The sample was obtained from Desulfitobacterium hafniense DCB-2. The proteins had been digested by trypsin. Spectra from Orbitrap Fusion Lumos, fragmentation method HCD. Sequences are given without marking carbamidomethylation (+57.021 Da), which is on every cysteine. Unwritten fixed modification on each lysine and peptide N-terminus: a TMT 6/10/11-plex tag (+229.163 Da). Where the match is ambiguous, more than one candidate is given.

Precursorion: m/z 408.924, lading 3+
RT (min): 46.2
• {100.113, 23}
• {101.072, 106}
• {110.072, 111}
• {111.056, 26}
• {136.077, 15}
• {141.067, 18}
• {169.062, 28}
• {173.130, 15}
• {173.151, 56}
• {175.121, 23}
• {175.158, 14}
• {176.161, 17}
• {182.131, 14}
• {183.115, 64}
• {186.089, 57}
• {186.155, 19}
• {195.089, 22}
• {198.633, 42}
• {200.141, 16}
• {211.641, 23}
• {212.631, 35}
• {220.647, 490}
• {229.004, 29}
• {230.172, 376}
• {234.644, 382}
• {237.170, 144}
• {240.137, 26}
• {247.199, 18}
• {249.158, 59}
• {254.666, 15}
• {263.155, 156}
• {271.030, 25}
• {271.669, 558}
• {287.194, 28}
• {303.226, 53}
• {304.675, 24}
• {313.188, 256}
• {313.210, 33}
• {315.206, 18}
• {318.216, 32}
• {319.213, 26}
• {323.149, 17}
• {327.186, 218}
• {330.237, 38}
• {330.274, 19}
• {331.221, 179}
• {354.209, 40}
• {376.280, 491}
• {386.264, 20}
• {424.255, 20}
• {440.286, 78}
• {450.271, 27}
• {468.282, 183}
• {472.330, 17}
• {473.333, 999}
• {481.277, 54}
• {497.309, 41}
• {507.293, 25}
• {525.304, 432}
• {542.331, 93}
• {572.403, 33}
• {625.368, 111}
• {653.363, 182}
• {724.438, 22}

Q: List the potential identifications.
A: THGQVPK, 0.99

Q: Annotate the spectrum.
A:
y1: 376.28
y2: 473.33
y2++: 237.17
y3: 572.40
b1: 331.22
b2: 468.28
b2++: 234.64
b3: 525.30
b3++: 263.16
b4: 653.36
b4++: 327.19
b2-H2O: 450.27
b3-H2O: 507.29
a1: 303.23
a2: 440.29
a3: 497.31
a4: 625.37
internal-GQ: 186.09
internal-HG: 195.09
internal-HGQ: 323.15
immonium Q: 101.07
immonium H: 110.07
intact tag: 230.17

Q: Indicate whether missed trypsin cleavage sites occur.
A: Count: 0.

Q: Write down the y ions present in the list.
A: y1, y2 and y3.

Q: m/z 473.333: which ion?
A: The signal at m/z 473.333 is annotated y2: the last 2 residues (PK), charge 1+.